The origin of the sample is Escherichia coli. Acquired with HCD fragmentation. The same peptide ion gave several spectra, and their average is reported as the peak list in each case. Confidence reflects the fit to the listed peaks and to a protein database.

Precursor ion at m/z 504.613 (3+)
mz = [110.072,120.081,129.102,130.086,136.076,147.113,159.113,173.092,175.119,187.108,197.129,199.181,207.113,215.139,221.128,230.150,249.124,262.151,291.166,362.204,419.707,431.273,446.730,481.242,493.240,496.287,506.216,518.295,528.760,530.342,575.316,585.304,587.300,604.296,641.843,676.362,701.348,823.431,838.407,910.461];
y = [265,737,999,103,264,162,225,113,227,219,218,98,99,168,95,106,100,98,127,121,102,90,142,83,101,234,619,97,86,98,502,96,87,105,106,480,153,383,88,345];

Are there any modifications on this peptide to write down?
No modification to report.

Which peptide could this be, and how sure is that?
TKIIAFHNAFHGR
How sure: 0.99

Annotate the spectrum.
H immonium at 110.072; F immonium at 120.081; y1 at 175.119; b2 at 230.150; y7(2+) at 419.707; y8(2+) at 493.240; y9(2+) at 528.760; y10(2+) at 585.304; y5 at 587.300; y11(2+) at 641.843; y6 at 701.348; y7 at 838.407